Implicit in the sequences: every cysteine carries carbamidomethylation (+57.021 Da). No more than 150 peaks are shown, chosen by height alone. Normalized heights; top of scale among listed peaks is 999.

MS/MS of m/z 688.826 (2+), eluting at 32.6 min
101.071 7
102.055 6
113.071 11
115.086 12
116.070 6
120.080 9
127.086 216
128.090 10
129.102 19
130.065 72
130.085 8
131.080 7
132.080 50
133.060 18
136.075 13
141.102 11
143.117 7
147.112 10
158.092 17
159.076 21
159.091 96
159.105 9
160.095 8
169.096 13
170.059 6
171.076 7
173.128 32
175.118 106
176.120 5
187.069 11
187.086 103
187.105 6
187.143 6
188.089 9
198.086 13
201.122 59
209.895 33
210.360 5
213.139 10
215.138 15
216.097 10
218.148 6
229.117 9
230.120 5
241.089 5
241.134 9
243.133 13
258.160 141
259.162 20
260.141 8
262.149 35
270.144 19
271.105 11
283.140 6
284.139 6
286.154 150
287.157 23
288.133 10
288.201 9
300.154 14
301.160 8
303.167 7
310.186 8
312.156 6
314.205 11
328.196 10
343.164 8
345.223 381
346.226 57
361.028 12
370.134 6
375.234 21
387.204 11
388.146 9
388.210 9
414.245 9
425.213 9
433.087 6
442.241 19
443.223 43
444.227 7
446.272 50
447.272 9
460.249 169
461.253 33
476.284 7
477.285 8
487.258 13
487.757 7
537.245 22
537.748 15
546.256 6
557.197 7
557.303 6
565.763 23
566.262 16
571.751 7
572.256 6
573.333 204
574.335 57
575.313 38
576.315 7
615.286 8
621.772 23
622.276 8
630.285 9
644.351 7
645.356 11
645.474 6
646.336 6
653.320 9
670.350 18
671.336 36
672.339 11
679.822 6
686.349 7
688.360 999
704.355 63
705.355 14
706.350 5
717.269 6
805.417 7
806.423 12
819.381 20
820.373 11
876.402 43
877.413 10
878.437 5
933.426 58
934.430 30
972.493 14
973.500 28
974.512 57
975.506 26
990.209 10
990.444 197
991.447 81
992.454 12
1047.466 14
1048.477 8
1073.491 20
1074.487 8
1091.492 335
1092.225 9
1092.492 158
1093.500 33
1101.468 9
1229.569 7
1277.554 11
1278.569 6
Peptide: VWTGGGDEEALSR (99%)
Modifications: none
Calculated mass: 1375.6368 Da
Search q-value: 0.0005
Precursor neutral mass: 1375.637 Da
Order taken from the database: V1-W2
Peak assignments: 175.118 y1, 262.149 y2, 375.234 y3, 446.272 y4, 575.313 y5, 704.355 y6, 819.381 y7, 876.402 y8, 933.426 y9, 990.444 y10, 1091.492 y11, 546.256 y11^2, 286.154 b2, 387.204 b3, 158.092 y1-17, 557.303 y5-18, 686.349 y6-18, 1073.491 y11-18, 537.245 y11-18^2, 630.285 y12-18^2, 258.160 a2, 679.822 prec-18^2, 131.080 int TG-28, 159.076 int TG, 173.128 int LS-28, 198.086 int TGG-18, 201.122 int LS, 216.097 int TGG, 288.133 int WT, 102.055 E immonium, 159.091 W immonium, 160.095 W immonium isotope, 176.120 y1 isotope, 259.162 a2 isotope, 287.157 b2 isotope, 447.272 y4 isotope, 537.748 y11-18^2 isotope, 576.315 y5 isotope, 705.355 y6 isotope, 877.413 y8 isotope, 934.430 y9 isotope, 991.447 y10 isotope, 992.454 y10 2nd isotope, 1074.487 y11-18 isotope, 1092.492 y11 isotope, 1093.500 y11 2nd isotope

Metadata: The digesting enzyme was trypsin. Mass spectrometer: Q Exactive HF-X.